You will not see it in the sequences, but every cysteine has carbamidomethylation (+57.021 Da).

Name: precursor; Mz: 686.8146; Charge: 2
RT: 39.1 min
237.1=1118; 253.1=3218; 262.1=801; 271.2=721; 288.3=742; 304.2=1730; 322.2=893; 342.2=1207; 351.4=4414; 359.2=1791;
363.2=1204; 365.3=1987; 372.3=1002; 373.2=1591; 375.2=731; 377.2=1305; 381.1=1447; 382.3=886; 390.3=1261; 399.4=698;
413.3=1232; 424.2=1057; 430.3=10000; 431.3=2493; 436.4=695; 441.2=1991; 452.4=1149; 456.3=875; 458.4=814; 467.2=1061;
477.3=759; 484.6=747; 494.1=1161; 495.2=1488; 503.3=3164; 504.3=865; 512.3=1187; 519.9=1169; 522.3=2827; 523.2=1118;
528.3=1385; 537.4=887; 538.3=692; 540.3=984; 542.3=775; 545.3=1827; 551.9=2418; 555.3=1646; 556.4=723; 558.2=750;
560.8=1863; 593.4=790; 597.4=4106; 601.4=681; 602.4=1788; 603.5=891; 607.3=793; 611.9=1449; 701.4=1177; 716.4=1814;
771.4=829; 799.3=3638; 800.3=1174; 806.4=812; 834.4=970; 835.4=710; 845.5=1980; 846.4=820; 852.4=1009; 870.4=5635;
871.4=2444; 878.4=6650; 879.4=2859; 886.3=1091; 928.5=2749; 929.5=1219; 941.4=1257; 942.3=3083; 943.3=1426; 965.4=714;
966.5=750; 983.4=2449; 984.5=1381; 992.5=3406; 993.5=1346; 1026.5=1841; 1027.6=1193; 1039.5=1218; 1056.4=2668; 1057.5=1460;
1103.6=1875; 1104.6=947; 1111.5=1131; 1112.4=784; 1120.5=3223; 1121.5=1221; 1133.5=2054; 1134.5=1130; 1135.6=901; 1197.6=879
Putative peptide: DHQM[Oxidation]ENVLQDK
Estimated probability: 99%
Other possibilities: none
Chemical formula: C55H89N17O22S
Calculated mass: 1371.6089 Da
Share of listed intensity explained: 32%
Organism: Bdellovibrio bacteriovorus
Precursor neutral mass: 1371.615 Da
Fragment assignments: 253.1 b2; 262.1 y2; 363.2 b3-H2O; 373.2 y3-NH3; 381.1 b3; 390.3 y3; 503.3 y4; 504.3 y4 isotope; 528.3 b4; 560.8 y9^2+; 602.4 y5; 603.5 y5 isotope; 716.4 y6; 771.4 b6; 845.5 y7; 846.4 y7 isotope; 852.4 b7-H2O; 870.4 b7; 871.4 b7 isotope; 965.4 b8-H2O; 966.5 b8-NH3; 983.4 b8; 984.5 b8 isotope; 992.5 y8; 993.5 y8 isotope; 1103.6 y9-NH3; 1104.6 y9-NH3 isotope; 1111.5 b9; 1112.4 b9 isotope; 1120.5 y9; 1121.5 y9 isotope

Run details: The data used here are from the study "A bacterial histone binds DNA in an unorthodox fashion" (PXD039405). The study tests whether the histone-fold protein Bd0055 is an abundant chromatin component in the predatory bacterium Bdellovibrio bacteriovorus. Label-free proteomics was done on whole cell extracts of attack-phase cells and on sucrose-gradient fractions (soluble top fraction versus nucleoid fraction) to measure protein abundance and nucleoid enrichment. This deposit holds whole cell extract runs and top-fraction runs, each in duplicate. Sample details: organism: Bdellovibrio bacteriovorus; material: cells; extract: sucrose gradient top fraction (soluble cytosolic proteins); method: LTQ Orbitrap Velos, CID, 120 min stepped gradient. Protein digestion was performed with trypsin. The method of fragmentation was CID. Fragment masses are of low resolution, good to about 0.5 m/z.